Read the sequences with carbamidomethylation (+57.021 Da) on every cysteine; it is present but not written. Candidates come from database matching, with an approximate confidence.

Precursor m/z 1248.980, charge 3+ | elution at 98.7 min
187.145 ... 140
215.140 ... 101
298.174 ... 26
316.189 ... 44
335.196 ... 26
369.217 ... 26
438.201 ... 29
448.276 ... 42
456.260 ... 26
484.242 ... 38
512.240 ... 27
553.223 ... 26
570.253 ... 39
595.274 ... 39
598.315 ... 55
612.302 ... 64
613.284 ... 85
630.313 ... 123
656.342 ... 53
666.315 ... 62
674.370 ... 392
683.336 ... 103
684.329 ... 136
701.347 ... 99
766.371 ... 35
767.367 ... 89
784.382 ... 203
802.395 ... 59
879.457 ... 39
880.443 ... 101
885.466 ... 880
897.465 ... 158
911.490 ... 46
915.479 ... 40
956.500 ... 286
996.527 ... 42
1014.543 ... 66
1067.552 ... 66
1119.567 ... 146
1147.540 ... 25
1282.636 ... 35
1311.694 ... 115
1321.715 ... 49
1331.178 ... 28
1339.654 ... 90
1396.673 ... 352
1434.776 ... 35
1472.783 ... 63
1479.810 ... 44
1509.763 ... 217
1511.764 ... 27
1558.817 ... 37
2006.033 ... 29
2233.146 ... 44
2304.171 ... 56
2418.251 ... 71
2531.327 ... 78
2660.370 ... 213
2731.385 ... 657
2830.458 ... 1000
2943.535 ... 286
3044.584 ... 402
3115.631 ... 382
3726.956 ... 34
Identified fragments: {"a2": 187.145, "b2": 215.140, "b3-H2O": 298.174, "b3": 316.189, "y3": 335.196, "b4-H2O": 369.217, "PNPE internal": 438.201, "y4": 448.276, "b5-NH3": 484.242, "b6-H2O": 612.302, "b6-NH3": 613.284, "b6": 630.313, "y6": 674.370, "b7-H2O": 683.336, "b7-NH3": 684.329, "b7": 701.347, "b8-H2O": 784.382, "b8": 802.395, "y8": 885.466, "b9-H2O": 897.465, "b9": 915.479, "y9": 956.500, "b10-H2O": 996.527, "b10": 1014.543, "y20^2+": 1067.552, "y10": 1119.567, "y11": 1282.636, "y12": 1339.654, "y13": 1396.673, "y14": 1509.763, "y19": 2006.033, "y21": 2233.146, "y22": 2304.171, "y23": 2418.251, "y24": 2531.327, "y25": 2660.370, "y26": 2731.385, "y27": 2830.458, "y28": 2943.535, "y29": 3044.584, "y30": 3115.631}
Best candidate: TLTANEATIVAELNAVQGKPVDIGGYYAPNPELTSK [99%]
PTMs: none; Elemental formula: C166H266N42O56; Matched intensity: 87%; Bonds covered: 24 of 35; Taxon: Pseudomonas fluorescens; Precursor neutral mass: 3743.918 Da; Order not shown by the fragments: T1-L2, A4-E6, G18-D22, P29-N30, P31-E32, T34-K36

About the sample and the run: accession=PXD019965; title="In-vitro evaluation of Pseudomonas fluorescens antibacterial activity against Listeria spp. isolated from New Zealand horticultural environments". Sample species: Pseudomonas fluorescens. Conditions of this sample: material: cells; medium: BHI broth; time: 24 h growth; extract: whole-cell lysate, tryptic digest. Digestion protease: trypsin. Instrument of acquisition: TripleTOF 6600.